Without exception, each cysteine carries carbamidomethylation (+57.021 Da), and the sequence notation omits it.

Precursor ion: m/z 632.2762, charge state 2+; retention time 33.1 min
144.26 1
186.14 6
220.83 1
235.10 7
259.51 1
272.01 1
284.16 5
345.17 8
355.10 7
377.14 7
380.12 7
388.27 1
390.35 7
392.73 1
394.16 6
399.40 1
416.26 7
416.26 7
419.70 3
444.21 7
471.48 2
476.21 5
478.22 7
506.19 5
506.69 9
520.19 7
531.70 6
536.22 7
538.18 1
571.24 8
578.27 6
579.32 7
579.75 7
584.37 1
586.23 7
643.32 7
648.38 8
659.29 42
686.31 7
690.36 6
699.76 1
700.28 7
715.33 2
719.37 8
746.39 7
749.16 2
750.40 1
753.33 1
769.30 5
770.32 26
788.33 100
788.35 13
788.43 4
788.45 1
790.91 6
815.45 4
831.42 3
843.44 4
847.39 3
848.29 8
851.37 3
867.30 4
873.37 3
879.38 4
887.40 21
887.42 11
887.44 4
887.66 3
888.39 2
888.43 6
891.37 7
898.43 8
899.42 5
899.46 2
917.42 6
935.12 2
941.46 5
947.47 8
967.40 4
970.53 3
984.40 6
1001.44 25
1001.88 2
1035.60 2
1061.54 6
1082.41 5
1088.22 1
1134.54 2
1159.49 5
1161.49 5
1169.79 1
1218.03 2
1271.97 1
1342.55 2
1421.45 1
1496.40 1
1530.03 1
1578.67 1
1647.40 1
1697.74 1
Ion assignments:
* 416.26 = y3 +IQR
* 659.29 = y4 +Y(+79.97)
* 788.33 = y5 +E
* 887.40 = y6 +V
* 444.21 = y6++
* 1001.44 = y7 +N
* 377.14 = b3 +DFN
* 476.21 = b4 +V
* 848.29 = b6 +EY(+79.97)
* 770.32 = y5-H2O
* 235.10 = a2
Ranked matches:
* DFNVEY(+79.97)IQR (very strong, 99%)
Modifications: phosphorylation on Y6
Calculated monoisotopic mass: 1262.5333 Da
Error: +3.6 ppm
Taxon: Homo sapiens
Measured neutral mass: 1262.538 Da

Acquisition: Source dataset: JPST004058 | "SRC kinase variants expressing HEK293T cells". The sample analysed here came from Homo sapiens. Conditions of this sample: strain: HEK293T; material: cell lysate; extract: TiO2 phosphopeptide enrichment. For digestion, trypsin was used.